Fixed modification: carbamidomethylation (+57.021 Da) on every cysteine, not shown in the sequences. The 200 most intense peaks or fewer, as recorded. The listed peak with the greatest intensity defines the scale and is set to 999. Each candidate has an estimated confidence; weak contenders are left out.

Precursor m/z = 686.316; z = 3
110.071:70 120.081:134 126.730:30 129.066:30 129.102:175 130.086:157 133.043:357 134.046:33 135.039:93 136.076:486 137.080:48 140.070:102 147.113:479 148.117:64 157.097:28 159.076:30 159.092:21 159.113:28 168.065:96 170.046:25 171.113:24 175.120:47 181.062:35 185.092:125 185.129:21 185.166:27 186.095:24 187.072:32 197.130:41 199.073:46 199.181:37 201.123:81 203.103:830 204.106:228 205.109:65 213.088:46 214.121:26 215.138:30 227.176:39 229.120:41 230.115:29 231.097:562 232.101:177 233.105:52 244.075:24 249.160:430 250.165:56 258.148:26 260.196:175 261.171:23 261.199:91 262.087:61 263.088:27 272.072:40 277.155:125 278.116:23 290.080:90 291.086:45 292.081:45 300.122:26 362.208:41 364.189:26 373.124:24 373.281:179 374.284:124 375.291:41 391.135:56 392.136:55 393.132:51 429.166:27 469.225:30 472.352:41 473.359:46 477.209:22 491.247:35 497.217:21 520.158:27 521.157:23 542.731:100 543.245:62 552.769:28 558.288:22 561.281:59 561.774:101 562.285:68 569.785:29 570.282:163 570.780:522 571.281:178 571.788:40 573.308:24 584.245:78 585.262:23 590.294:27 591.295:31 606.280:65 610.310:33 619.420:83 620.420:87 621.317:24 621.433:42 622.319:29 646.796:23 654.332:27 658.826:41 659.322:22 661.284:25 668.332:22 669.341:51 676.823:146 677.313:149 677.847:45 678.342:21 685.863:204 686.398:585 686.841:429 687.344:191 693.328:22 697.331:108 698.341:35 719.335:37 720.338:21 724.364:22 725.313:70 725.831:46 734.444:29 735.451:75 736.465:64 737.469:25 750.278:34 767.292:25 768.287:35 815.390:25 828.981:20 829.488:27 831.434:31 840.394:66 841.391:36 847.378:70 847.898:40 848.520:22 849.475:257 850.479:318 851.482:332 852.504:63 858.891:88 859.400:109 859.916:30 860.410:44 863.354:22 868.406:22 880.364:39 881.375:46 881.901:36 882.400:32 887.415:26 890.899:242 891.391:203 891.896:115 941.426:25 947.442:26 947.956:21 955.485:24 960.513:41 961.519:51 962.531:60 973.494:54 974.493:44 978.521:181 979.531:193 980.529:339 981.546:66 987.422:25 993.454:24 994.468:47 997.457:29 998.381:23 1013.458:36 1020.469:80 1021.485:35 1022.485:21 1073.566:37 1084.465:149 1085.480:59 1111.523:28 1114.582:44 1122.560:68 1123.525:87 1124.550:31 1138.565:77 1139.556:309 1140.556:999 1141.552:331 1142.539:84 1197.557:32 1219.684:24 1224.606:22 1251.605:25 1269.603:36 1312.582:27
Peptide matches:
- YISPFHDIPM(ox)YADESQK, probability 0.99
Mods: oxidation on M10; Chemical formula: C93H133N21O30S; Calculated mass: 2055.9248 Da; Explained intensity: 20%; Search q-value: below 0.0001; Neutral mass: 2055.926 Da
Fragment assignments:
  110.07 imm(H)
  120.08 imm(F)
  129.10 y1-H2O
  130.09 y1-NH3
  136.08 imm(Y)
  137.08 imm(Y) isotope
  147.11 y1
  148.12 y1 isotope
  249.16 a2
  250.17 a2 isotope
  258.15 y2-NH3
  277.16 b2
  362.21 y3
  364.19 b3
  469.23 internal SPFH
  491.25 y4
  497.22 internal PFHD
  542.73 y9 2+
  590.29 b5-H2O
  606.28 y5
  677.31 y6
  725.31 y12 2+
  847.38 y14 2+
  881.90 y15-H2O 2+
  882.40 y15-H2O 2+ isotope
  890.90 y15 2+
  947.44 y16 2+
  955.49 b8-H2O
  973.49 b8
  974.49 b8 isotope
  987.42 y8
  1020.47 y9-CH4SO
  1084.47 y9
  1197.56 y10
  1312.58 y11

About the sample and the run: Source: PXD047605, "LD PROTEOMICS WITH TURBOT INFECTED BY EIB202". Species of origin: Scophthalmus maximus. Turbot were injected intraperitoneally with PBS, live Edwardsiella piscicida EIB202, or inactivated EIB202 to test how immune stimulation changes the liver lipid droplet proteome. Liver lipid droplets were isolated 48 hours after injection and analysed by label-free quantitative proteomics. Sample conditions: material: liver lipid droplets; time: 48 hours post-injection; treatment: PBS injection (control). Digested with trypsin. Precursors were fragmented using HCD; instrument: Q Exactive HF.